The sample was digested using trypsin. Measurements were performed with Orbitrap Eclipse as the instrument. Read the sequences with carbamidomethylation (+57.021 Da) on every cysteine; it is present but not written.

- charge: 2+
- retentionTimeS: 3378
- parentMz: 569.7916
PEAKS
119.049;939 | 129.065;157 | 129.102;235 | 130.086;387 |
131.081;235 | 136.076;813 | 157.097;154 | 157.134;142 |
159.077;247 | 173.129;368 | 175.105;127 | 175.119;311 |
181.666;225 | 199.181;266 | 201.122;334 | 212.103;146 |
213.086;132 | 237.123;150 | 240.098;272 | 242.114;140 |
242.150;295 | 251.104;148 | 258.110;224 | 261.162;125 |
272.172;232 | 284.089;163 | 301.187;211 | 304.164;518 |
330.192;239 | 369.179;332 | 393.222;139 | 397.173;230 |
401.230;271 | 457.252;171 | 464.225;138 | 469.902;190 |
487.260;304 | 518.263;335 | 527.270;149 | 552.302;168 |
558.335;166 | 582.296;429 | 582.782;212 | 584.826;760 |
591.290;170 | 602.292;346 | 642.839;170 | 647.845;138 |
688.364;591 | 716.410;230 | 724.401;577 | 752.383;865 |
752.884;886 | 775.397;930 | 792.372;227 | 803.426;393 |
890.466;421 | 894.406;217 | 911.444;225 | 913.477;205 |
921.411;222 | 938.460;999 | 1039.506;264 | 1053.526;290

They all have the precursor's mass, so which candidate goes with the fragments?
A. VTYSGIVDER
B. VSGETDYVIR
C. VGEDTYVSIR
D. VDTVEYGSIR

A

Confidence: 0.99
Labelled peaks:
938.460  y8
775.397  y7
136.076  immonium Y
688.364  y6
304.164  y2
173.129  a2
518.263  y4
201.122  b2
175.119  y1
1039.506  y9